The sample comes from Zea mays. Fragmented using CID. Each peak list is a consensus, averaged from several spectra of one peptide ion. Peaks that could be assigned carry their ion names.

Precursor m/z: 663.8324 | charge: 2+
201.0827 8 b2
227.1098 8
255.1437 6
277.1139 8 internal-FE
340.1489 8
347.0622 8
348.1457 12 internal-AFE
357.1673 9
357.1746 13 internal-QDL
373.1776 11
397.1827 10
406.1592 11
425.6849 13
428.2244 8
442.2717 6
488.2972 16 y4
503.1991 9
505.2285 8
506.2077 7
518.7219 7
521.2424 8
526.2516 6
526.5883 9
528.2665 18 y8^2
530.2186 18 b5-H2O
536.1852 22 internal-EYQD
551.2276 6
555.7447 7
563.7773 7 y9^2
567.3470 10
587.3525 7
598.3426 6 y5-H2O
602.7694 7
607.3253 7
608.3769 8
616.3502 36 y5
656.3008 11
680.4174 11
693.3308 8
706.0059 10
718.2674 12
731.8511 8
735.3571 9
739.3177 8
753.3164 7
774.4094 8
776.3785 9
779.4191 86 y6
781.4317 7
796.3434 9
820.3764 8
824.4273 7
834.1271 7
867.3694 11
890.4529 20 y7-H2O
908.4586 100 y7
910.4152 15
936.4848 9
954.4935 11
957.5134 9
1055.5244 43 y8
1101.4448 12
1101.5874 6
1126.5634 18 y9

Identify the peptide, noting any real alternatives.
EAAFEYQDLIK [99%]

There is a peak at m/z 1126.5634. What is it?
The m/z 1126.5634 peak is y9, meaning the last 9 residues (AFEYQDLIK), charge 1+.

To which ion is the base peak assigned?
The ion at m/z 908.4586 is y7, corresponding to the last 7 residues (EYQDLIK), charge 1+.

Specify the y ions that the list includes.
y4, y5, y6, y7, y8 and y9.